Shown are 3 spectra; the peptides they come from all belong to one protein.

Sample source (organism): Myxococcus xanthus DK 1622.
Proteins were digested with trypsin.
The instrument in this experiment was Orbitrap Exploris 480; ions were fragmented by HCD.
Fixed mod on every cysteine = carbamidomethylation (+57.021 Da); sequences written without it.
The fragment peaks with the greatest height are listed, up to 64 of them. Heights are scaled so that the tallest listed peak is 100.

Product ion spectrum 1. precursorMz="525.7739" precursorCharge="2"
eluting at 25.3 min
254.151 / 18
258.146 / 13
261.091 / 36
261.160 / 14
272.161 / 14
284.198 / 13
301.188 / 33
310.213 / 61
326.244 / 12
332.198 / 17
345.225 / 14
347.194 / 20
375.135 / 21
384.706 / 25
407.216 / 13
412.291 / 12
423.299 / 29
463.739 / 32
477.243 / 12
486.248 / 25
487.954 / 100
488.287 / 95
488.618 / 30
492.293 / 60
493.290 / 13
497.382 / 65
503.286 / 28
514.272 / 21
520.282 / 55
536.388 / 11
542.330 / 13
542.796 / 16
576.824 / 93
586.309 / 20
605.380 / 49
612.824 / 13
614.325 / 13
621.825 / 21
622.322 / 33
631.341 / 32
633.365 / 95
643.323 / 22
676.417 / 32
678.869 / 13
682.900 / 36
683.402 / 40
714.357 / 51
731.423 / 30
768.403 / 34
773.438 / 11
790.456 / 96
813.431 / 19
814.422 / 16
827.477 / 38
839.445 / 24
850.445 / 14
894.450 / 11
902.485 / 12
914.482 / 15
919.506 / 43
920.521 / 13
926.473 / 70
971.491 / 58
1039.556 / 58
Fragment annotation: [(790.456, "y7"), (492.293, "y4"), (605.380, "y5"), (919.506, "y8"), (261.091, "b2"), (676.417, "y6"), (375.135, "b3"), (345.225, "y3"), (902.485, "y8-NH3"), (773.438, "y7-NH3")]
Top hit: MENALFLGR
ID confidence: 99%
Other candidates: none
Looks chimeric with: IPVILLSAHQGVAEK/3 at m/z 525.65, with b3 310.213, y3 347.194, b4 423.299, y5 503.286, y6 631.341, y7 768.403, y8 839.445, y9 926.473, y10 1039.556

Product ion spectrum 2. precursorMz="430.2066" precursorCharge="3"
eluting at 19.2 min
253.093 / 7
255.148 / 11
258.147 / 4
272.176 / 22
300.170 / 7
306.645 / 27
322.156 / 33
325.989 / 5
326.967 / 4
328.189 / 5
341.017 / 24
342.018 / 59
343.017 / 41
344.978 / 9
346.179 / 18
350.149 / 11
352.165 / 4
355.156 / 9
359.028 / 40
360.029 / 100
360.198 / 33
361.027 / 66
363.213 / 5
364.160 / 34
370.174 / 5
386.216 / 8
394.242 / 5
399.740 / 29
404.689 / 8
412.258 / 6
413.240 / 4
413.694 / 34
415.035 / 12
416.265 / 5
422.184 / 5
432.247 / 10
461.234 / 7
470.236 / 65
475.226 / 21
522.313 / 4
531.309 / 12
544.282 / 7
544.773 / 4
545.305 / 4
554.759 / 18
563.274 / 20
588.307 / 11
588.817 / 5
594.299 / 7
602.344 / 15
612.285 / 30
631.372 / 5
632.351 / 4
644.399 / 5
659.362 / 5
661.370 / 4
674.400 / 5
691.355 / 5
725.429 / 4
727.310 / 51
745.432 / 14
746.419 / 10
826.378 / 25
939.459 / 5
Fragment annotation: [(470.236, "y8(2+)"), (727.310, "y6"), (413.694, "y7(2+)"), (364.160, "y6(2+)"), (322.156, "a2"), (360.198, "y3"), (612.285, "y5"), (306.645, "y5(2+)"), (826.378, "y7"), (272.176, "internal WL-CO"), (475.226, "y4"), (563.274, "y9(2+)"), (554.759, "y9-NH3(2+)"), (350.149, "b2"), (355.156, "y6-H2O(2+)"), (404.689, "y7-H2O(2+)"), (300.170, "internal WL"), (253.093, "internal DH"), (461.234, "y8-H2O(2+)"), (939.459, "y8"), (328.189, "internal LVD")]
Top hit: YWLVDHDGQR
ID confidence: 99%
Other candidates: none

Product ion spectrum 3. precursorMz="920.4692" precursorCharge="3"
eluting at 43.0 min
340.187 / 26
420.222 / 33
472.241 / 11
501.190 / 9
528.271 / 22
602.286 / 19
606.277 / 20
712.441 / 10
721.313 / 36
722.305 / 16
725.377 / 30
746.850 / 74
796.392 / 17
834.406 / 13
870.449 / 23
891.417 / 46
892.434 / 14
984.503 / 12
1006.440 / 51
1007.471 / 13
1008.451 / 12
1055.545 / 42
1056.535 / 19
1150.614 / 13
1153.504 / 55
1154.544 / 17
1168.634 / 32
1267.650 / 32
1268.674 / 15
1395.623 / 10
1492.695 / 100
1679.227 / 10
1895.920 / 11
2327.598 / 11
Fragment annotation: [(1492.695, "y14"), (746.850, "y14(2+)"), (1153.504, "y11"), (1006.440, "y10"), (891.417, "y9"), (1055.545, "b11"), (721.313, "y7"), (420.222, "y4"), (1168.634, "b12"), (340.187, "internal PEL"), (870.449, "b9"), (606.277, "y6"), (602.286, "internal PELFD"), (796.392, "y15(2+)"), (834.406, "y8"), (1150.614, "b12-H2O"), (472.241, "b5"), (1395.623, "y13")]
Top hit: AIADTLEGVQGIVPELFDGLDADGSTR
ID confidence: 90%
Other candidates: none

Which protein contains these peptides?
Glutamine--fructose-6-phosphate aminotransferase [isomerizing] (glmS, Q1DF02).

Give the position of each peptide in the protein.
YWLVDHDGQR (237-246), AIADTLEGVQGIVPELFDGLDADGSTR (283-309), MENALFLGR (492-500).

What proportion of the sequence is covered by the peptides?
46 of the 636 residues, or 7%.